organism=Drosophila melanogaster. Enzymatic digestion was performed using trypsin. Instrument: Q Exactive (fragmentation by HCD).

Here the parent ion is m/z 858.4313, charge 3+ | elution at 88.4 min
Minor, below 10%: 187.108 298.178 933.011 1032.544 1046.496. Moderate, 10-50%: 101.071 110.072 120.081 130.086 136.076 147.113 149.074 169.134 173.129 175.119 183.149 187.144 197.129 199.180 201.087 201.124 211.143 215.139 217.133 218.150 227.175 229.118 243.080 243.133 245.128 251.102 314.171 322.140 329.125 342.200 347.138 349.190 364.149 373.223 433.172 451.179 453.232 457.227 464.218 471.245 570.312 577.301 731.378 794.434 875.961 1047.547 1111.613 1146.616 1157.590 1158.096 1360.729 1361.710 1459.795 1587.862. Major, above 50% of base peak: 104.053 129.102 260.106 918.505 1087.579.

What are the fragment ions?
Q immonium 101.071, M immonium 104.053, F immonium 120.081, y1-H2O 129.102, y1-NH3 130.086, Y immonium 136.076, y1 147.113, y2-NH3 201.124, y2 218.150, b2-NH3 243.080, b2 260.106, internal-AEL 314.171, internal-SYA 322.140, b3-H2O 329.125, internal-LLD 342.200, b3 347.138, y3 349.190, internal-YAE 364.149, internal-PFK 373.223, internal-SYAE 451.179, y4 464.218, y5 577.301, y15 2+ 794.434, y16 2+ 875.961, y19 2+ 1032.544, y10 1087.579, y21 2+ 1157.590, y21 2+ isotope 1158.096, y13 1459.795, y15 1587.862

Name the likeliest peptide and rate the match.
MQSYAELYGAPFKPAQTLLDMAK
Reliability: 0.99
Other possibilities: none close

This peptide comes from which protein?
Trifunctional enzyme subunit alpha, mitochondrial (Mtpalpha, Q9V397), residues 746 to 768.

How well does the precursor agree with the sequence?
That is an error of +0.6 ppm, since the calculated m/z is 858.4308.